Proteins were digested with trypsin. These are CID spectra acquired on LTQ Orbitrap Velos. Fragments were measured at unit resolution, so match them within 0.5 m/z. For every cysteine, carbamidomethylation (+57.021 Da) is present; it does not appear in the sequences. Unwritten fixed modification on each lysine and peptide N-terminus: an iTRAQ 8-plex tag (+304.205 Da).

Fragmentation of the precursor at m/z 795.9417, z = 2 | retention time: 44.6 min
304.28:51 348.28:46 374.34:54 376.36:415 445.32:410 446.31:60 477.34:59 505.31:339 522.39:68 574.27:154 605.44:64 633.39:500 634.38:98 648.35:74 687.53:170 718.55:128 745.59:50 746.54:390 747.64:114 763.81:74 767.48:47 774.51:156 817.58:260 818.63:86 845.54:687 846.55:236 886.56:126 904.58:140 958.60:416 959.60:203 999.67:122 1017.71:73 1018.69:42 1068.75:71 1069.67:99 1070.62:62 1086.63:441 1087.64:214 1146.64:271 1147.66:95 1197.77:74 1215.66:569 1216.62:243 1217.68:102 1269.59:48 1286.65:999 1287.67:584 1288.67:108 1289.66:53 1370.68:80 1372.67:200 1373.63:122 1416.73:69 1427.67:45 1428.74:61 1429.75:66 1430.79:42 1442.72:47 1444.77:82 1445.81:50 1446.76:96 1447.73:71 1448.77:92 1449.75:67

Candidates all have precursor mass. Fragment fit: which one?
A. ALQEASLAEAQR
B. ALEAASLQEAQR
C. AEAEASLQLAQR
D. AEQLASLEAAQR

Select D (AEQLASLEAAQR).

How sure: secure
Fragment ions:
| m/z | ion |
|---|---|
| 348.28 | a(1) |
| 374.34 | y(3) |
| 376.36 | b(1) |
| 445.32 | y(4) |
| 446.31 | y(4) iso1 |
| 477.34 | a(2) |
| 505.31 | b(2) |
| 574.27 | y(5) |
| 605.44 | a(3) |
| 633.39 | b(3) |
| 634.38 | b(3) iso1 |
| 687.53 | y(6) |
| 718.55 | a(4) |
| 746.54 | b(4) |
| 747.64 | b(4) iso1 |
| 774.51 | y(7) |
| 817.58 | b(5) |
| 818.63 | b(5) iso1 |
| 845.54 | y(8) |
| 846.55 | y(8) iso1 |
| 886.56 | b(6)-H2O |
| 904.58 | b(6) |
| 958.60 | y(9) |
| 959.60 | y(9) iso1 |
| 999.67 | b(7)-H2O |
| 1017.71 | b(7) |
| 1018.69 | b(7) iso1 |
| 1068.75 | y(10)-H2O |
| 1069.67 | y(10)-NH3 |
| 1070.62 | y(10)-NH3 iso1 |
| 1086.63 | y(10) |
| 1087.64 | y(10) iso1 |
| 1146.64 | b(8) |
| 1147.66 | b(8) iso1 |
| 1197.77 | y(11)-H2O |
| 1215.66 | y(11) |
| 1216.62 | y(11) iso1 |
| 1416.73 | b(11) |